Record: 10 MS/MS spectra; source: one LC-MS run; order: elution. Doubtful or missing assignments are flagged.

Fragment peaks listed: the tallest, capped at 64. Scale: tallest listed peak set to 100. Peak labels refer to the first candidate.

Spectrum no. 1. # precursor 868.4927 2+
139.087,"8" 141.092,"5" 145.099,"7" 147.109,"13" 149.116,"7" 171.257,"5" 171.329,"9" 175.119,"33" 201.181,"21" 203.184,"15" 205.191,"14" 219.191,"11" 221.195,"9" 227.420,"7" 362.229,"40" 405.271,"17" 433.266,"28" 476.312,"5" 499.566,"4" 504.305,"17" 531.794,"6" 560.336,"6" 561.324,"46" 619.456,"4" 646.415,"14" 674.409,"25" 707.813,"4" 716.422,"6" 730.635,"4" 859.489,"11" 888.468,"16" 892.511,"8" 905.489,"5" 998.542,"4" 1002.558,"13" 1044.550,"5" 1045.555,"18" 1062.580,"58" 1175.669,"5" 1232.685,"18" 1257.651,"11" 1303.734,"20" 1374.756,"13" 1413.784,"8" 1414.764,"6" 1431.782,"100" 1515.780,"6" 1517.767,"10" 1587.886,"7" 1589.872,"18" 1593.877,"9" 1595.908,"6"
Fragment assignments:
| m/z | ion |
|---|---|
| 175.12 | y1 |
| 892.51 | y5 |
| 1062.58 | y7 |
| 531.79 | y7 2+ |
| 1175.67 | y8 |
| 1232.69 | y9 |
| 1303.73 | y10 |
| 1374.76 | y11 |
| 362.23 | b1 |
| 433.27 | b2 |
| 504.31 | b3 |
| 561.32 | b4 |
| 674.41 | b5 |
| 1045.56 | y7-NH3 |
| 405.27 | a2 |
| 476.31 | a3 |
| 646.42 | a5 |
| 859.49 | precursor-H2O 2+ |
| 716.42 | int. P[Oxidation]GP[Oxidation]K[iTRAQ8plex] |
| 888.47 | int. P[Oxidation]GP[Oxidation]K[iTRAQ8plex]GD |
Candidate: [iTRAQ8plex]-GAAGLP[Oxidation]GP[Oxidation]K[iTRAQ8plex]GDR
Conf.: 75%
Observed mass: 1734.971 Da

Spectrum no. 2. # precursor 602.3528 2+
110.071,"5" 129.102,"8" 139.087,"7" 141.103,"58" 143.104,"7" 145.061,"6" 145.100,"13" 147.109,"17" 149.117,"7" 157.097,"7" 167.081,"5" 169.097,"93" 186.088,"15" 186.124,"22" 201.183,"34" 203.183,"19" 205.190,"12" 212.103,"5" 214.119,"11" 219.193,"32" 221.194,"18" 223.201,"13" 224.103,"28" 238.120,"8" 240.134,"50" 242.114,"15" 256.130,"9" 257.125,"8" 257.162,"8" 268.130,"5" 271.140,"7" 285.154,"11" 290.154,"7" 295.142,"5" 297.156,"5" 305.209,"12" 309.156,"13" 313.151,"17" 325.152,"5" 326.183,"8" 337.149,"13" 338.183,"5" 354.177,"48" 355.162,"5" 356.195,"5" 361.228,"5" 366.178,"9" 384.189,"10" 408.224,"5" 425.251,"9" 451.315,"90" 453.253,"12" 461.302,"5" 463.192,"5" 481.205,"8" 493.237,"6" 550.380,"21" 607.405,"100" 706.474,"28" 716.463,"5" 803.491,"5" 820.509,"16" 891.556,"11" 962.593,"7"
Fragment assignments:
| m/z | ion |
|---|---|
| 451.32 | y1 |
| 550.38 | y2 |
| 607.41 | y3 |
| 706.47 | y4 |
| 820.51 | y5 |
| 891.56 | y6 |
| 962.59 | y7 |
| 145.06 | b2 |
| 242.11 | b3 |
| 313.15 | b4 |
| 384.19 | b5 |
| 803.49 | y5-NH3 |
| 224.10 | b3-H2O |
| 295.14 | b4-H2O |
| 366.18 | b5-H2O |
| 481.21 | b6-NH3 |
| 214.12 | a3 |
| 285.15 | a4 |
| 356.20 | a5 |
| 238.12 | int. SPA-H2O |
| 240.13 | int. PAA |
| 256.13 | int. SPA |
| 257.13 | int. AAN |
| 271.14 | int. NVG |
| 354.18 | int. PAAN |
Candidate: GSPAANVGVK[iTRAQ8plex]
Conf.: 99%
PTMs: an iTRAQ 8-plex tag on K10 | Molecular formula: C45[13C]7H90N15[15N]O16 | Error: -1.3 ppm | Explained intensity: 50% | Observed mass: 1202.691 Da

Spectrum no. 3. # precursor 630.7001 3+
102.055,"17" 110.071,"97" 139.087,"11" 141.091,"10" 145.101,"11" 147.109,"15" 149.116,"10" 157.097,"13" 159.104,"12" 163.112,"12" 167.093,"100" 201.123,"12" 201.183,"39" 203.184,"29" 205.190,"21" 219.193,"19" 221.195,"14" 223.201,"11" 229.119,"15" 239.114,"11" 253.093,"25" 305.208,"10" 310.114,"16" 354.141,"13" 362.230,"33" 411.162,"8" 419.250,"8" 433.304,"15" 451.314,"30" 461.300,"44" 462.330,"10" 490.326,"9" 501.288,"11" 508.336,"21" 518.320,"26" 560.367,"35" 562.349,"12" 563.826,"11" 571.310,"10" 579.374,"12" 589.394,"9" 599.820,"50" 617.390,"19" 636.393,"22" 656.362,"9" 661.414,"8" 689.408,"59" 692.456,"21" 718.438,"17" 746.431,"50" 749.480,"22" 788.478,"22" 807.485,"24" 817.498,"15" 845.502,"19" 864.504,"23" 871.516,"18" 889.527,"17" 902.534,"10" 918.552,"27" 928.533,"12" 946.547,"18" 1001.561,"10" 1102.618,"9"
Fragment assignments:
| m/z | ion |
|---|---|
| 451.31 | y1 |
| 579.37 | y2 |
| 692.46 | y3 |
| 864.50 | y4 |
| 1001.56 | y5 |
| 501.29 | y5 2+ |
| 1102.62 | y6 |
| 362.23 | b1 |
| 461.30 | b2 |
| 560.37 | b3 |
| 689.41 | b4 |
| 788.48 | b5 |
| 889.53 | b6 |
| 599.82 | b8 2+ |
| 656.36 | b9 2+ |
| 562.35 | y2-NH3 |
| 871.52 | b6-H2O |
| 433.30 | a2 |
| 661.41 | a4 |
| 411.16 | int. THD[Carbamidomethyl] |
| 102.06 | imm. E |
| 110.07 | imm. H |
Candidate: [iTRAQ8plex]-GVVEVTHD[Carbamidomethyl]LQK[iTRAQ8plex]
Conf.: 40%
Alternative assignments: [iTRAQ8plex]-GVVEVTH[Carbamidomethyl]DLQK[iTRAQ8plex] - 35%
The peaks do not settle the modification site.
Observed mass: 1889.078 Da

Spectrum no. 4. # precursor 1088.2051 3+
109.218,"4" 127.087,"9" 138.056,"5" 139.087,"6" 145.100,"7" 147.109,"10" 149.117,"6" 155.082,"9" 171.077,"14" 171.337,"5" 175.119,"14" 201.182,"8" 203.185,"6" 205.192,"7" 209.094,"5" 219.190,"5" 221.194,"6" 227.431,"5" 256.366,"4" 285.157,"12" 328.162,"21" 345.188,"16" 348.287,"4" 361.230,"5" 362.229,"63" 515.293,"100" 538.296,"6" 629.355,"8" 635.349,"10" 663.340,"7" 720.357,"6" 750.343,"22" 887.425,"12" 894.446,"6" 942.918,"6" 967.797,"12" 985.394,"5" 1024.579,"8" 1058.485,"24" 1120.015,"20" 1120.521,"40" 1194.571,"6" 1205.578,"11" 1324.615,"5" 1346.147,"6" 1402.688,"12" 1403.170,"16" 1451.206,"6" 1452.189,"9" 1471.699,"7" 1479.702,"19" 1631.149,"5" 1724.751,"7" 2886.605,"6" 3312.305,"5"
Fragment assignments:
| m/z | ion |
|---|---|
| 175.12 | y1 |
| 345.19 | y3 |
| 515.29 | y5 |
| 887.43 | y9 |
| 1058.49 | y11 |
| 750.34 | y15 2+ |
| 942.92 | y20 2+ |
| 1120.02 | y24 2+ |
| 1346.15 | y29 2+ |
| 1402.69 | y30 2+ |
| 1451.21 | y31 2+ |
| 967.80 | y31 3+ |
| 362.23 | b1 |
| 629.36 | b4 |
| 1024.58 | b8 |
| 1403.17 | b28 2+ |
| 328.16 | y3-NH3 |
| 894.45 | b7-NH3 |
| 127.09 | int. GP-CO |
| 155.08 | int. GP |
| 171.08 | int. P[Oxidation]G |
| 1120.52 | y24 2+ 13C |
Candidate: [iTRAQ8plex]-GPP[Oxidation]GPQGLP[Oxidation]GLAGAAGEP[Oxidation]GRDGNP[Oxidation]GSDGLP[Oxidation]GR
Conf.: 35%
Observed mass: 3261.593 Da

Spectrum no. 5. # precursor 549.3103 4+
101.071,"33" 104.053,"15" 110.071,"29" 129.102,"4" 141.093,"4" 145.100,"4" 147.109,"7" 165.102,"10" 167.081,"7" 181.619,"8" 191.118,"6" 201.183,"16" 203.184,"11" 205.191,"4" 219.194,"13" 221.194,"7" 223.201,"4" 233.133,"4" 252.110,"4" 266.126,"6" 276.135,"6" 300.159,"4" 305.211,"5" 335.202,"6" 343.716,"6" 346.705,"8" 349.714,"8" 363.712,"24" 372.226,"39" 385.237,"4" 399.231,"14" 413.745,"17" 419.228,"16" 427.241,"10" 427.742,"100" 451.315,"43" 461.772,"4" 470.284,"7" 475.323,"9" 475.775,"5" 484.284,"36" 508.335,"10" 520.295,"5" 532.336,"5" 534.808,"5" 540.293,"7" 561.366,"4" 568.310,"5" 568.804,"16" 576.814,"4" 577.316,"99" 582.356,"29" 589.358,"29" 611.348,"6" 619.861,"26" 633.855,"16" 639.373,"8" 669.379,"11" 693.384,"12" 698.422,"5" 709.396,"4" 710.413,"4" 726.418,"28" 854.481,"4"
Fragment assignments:
| m/z | ion |
|---|---|
| 451.32 | y1 |
| 582.36 | y2 |
| 710.41 | y3 |
| 532.34 | b2 |
| 726.42 | b3 |
| 363.71 | b3 2+ |
| 854.48 | b4 |
| 427.74 | b4 2+ |
| 484.28 | b5 2+ |
| 577.32 | b7 2+ |
| 633.86 | b8 2+ |
| 669.38 | b9 2+ |
| 693.38 | y3-NH3 |
| 709.40 | b3-NH3 |
| 419.23 | b4-NH3 2+ |
| 475.78 | b5-NH3 2+ |
| 540.29 | b6-NH3 2+ |
| 568.31 | b7-H2O 2+ |
| 568.80 | b7-NH3 2+ |
| 698.42 | a3 |
| 276.14 | int. FQ |
| 101.07 | imm. Q |
| 104.05 | imm. M |
| 110.07 | imm. H |
| 305.21 | tag ion |
Candidate: [iTRAQ8plex]-LNH[Carbamidomethyl]QLEGLAFQMK[iTRAQ8plex]
Conf.: 50%
Observed mass: 2193.212 Da

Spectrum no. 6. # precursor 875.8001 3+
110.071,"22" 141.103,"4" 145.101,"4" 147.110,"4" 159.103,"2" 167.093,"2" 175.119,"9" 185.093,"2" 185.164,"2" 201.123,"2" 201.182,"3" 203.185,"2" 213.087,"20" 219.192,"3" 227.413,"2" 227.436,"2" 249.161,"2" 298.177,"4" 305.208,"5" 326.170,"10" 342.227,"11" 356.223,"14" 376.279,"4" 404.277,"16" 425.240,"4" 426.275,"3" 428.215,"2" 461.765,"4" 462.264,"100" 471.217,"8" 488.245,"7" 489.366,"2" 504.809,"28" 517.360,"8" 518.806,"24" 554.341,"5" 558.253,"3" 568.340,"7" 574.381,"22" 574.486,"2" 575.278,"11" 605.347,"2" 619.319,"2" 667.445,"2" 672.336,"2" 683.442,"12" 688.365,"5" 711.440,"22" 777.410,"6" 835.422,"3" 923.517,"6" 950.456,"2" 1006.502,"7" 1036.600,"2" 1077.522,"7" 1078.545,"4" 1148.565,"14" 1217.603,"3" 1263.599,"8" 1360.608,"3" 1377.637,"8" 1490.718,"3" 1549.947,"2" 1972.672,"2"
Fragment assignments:
| m/z | ion |
|---|---|
| 175.12 | y1 |
| 488.25 | y4 |
| 575.28 | y5 |
| 688.37 | y6 |
| 835.42 | y7 |
| 1006.50 | y9 |
| 1077.52 | y10 |
| 1148.57 | y11 |
| 1263.60 | y12 |
| 1377.64 | y13 |
| 1490.72 | y14 |
| 404.28 | b1 |
| 517.36 | b2 |
| 574.38 | b3 |
| 711.44 | b4 |
| 356.22 | b4 2+ |
| 923.52 | b6 |
| 462.26 | b6 2+ |
| 1036.60 | b7 |
| 518.81 | b7 2+ |
| 568.34 | b8 2+ |
| 471.22 | y4-NH3 |
| 558.25 | y5-NH3 |
| 1360.61 | y13-NH3 |
| 376.28 | a1 |
| 489.37 | a2 |
| 185.09 | int. SP |
| 201.12 | int. IS |
| 213.09 | int. PD |
| 298.18 | int. ISP |
| 326.17 | int. PDI |
| 425.24 | int. PDIV |
| 110.07 | imm. H |
Candidate: [iTRAQ8plex]-VLGHPDIVINN[Deamidated]AAGNFISPSER
Conf.: 98%
PTMs: an iTRAQ 8-plex tag on the N-terminus and deamidation on N11 | Molecular formula: C109[13C]7H185N32[15N]O36 | Error: -3.1 ppm | Explained intensity: 75% | Observed mass: 2624.378 Da

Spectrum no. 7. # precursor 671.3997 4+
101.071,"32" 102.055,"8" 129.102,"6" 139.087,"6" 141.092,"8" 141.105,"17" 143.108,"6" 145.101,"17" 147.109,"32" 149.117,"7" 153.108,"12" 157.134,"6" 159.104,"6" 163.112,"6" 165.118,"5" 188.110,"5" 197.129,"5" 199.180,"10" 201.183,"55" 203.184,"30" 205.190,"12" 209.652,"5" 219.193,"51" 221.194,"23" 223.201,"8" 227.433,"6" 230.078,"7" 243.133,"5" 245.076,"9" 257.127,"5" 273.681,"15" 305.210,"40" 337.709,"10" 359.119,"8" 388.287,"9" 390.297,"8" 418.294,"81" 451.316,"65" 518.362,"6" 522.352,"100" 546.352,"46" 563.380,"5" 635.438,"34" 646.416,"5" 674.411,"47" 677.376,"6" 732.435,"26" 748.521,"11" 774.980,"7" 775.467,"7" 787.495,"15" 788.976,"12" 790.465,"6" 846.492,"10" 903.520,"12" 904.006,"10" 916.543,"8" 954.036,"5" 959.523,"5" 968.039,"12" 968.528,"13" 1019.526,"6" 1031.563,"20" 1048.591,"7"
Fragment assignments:
| m/z | ion |
|---|---|
| 451.32 | y1 |
| 522.35 | y2 |
| 635.44 | y3 |
| 748.52 | y4 |
| 418.29 | b1 |
| 546.35 | b2 |
| 674.41 | b3 |
| 787.50 | b4 |
| 916.54 | b5 |
| 1031.56 | b6 |
| 732.44 | b7 2+ |
| 788.98 | b8 2+ |
| 846.49 | b9 2+ |
| 903.52 | b10 2+ |
| 968.04 | b11 2+ |
| 959.52 | b11-NH3 2+ |
| 390.30 | a1 |
| 518.36 | a2 |
| 646.42 | a3 |
| 230.08 | int. N[Deamidated]N |
| 243.13 | int. LE |
| 245.08 | int. ED |
| 359.12 | int. N[Deamidated]NE |
| 677.38 | int. EDK[iTRAQ8plex] |
| 101.07 | imm. Q |
| 102.06 | imm. E |
| 305.21 | tag ion |
Candidate: [iTRAQ8plex]-LQQLEDK[iTRAQ8plex]LN[Deamidated]NELLAK[iTRAQ8plex]
Conf.: 75%
Alternative assignments: [iTRAQ8plex]-LQQLEDK[iTRAQ8plex]LNN[Deamidated]ELLAK[iTRAQ8plex] - 25%
The peaks do not settle the modification site.
Observed mass: 2681.570 Da

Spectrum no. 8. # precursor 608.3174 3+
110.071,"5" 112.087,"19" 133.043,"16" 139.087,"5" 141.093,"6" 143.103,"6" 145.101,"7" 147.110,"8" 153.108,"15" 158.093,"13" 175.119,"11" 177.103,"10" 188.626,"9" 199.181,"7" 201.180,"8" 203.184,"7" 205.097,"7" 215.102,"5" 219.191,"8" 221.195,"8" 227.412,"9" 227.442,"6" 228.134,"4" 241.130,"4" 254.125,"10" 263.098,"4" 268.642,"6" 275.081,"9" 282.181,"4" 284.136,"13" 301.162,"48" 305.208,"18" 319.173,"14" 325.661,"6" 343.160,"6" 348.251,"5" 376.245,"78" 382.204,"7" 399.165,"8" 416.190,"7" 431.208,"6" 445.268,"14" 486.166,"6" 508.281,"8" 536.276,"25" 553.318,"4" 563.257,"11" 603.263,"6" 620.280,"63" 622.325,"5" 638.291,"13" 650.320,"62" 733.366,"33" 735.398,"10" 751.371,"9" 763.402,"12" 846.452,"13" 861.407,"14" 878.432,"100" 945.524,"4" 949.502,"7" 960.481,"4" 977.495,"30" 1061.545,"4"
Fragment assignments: -
Candidate: unassigned
Observed mass: 1821.930 Da

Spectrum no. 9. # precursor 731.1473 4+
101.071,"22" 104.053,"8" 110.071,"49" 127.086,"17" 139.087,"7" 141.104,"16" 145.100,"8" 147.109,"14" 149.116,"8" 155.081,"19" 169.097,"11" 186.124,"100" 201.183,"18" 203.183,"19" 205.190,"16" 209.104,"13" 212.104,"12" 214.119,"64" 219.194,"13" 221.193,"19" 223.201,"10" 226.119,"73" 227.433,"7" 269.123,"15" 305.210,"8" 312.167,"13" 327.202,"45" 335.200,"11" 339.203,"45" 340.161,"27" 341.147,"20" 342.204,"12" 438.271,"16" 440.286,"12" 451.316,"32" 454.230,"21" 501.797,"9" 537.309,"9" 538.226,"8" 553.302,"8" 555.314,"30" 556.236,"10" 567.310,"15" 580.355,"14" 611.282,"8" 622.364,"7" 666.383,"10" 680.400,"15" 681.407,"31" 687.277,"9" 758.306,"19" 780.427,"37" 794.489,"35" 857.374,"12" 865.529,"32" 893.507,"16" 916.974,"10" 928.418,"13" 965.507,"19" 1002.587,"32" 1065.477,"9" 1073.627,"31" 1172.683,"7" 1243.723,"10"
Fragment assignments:
| m/z | ion |
|---|---|
| 451.32 | y1 |
| 580.36 | y2 |
| 681.41 | y3 |
| 794.49 | y4 |
| 865.53 | y5 |
| 1002.59 | y6 |
| 501.80 | y6 2+ |
| 1073.63 | y7 |
| 537.31 | y7 2+ |
| 1172.68 | y8 |
| 1243.72 | y9 |
| 622.36 | y9 2+ |
| 916.97 | y16 2+ |
| 965.51 | y17 2+ |
| 214.12 | b2 |
| 327.20 | b3 |
| 440.29 | b4 |
| 555.31 | b5 |
| 780.43 | b7 |
| 893.51 | b8 |
| 186.12 | a2 |
| 127.09 | int. PG-CO |
| 155.08 | int. PG |
| 209.10 | int. AH |
| 212.10 | int. PGG |
| 226.12 | int. PQ |
| 269.12 | int. PGGG |
| 339.20 | int. PQL |
| 340.16 | int. PGGGA |
| 341.15 | int. DPQ |
| 342.20 | int. LLD |
| 438.27 | int. PQLV |
| 454.23 | int. LDPQ |
| 101.07 | imm. Q |
| 104.05 | imm. M |
| 110.07 | imm. H |
| 305.21 | tag ion |
Candidate: NVLLDPQLVPGGGASEMAVAHALTEK[iTRAQ8plex]
Conf.: 99%
PTMs: an iTRAQ 8-plex tag on K26 | Molecular formula: C121[13C]7H213N34[15N]O40S | Error: -1.2 ppm | Explained intensity: 75% | Observed mass: 2920.560 Da

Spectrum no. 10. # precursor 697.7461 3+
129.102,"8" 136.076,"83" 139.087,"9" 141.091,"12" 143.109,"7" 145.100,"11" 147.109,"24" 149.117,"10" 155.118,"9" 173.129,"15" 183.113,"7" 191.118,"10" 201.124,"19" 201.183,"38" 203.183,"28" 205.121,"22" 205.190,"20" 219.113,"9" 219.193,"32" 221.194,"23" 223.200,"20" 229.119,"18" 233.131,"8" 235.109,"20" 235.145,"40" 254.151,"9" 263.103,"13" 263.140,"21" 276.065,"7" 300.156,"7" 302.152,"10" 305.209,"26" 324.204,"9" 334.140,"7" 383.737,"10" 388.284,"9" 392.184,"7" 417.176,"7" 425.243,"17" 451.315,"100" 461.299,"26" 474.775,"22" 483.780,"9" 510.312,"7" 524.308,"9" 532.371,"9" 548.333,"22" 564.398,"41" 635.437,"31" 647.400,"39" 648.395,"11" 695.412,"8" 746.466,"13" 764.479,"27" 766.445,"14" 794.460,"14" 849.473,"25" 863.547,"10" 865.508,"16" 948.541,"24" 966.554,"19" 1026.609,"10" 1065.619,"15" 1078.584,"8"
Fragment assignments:
| m/z | ion |
|---|---|
| 451.32 | y1 |
| 564.40 | y2 |
| 635.44 | y3 |
| 764.48 | y4 |
| 863.55 | y5 |
| 1026.61 | y6 |
| 532.37 | b2 |
| 647.40 | b3 |
| 324.20 | b3 2+ |
| 794.46 | b4 |
| 865.51 | b5 |
| 966.55 | b6 |
| 483.78 | b6 2+ |
| 1065.62 | b7 |
| 746.47 | y4-H2O |
| 948.54 | b6-H2O |
| 474.78 | b6-H2O 2+ |
| 524.31 | b7-H2O 2+ |
| 173.13 | int. TV-CO |
| 183.11 | int. TV-H2O |
| 191.12 | int. FA-CO |
| 201.12 | int. TV |
| 219.11 | int. FA |
| 229.12 | int. VE |
| 235.11 | int. DF-CO |
| 235.15 | int. VY-CO |
| 263.10 | int. DF |
| 263.14 | int. VY |
| 300.16 | int. VEA |
| 334.14 | int. DFA |
| 548.33 | int. K[iTRAQ8plex]D |
| 136.08 | imm. Y |
| 305.21 | tag ion |
Candidate: VK[iTRAQ8plex]DFATVYVEAIK[iTRAQ8plex]
Conf.: 99%
PTMs: an iTRAQ 8-plex tag on K2 and an iTRAQ 8-plex tag on K13 | Molecular formula: C84[13C]14H159N21[15N]2O26 | Error: -3.5 ppm | Explained intensity: 62% | Observed mass: 2090.216 Da

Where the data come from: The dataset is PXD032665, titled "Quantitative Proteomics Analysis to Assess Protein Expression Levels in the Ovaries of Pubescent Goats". The sample under study is from Capra hircus. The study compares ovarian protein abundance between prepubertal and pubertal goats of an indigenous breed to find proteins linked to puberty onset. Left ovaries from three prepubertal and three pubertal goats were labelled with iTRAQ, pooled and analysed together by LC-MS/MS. Recorded for this sample: strain: Anhui white goat; material: ovary; itraq mix: prepubertal and pubertal ovaries. Enzyme used for proteolysis: trypsin. Data were collected on Q Exactive HF.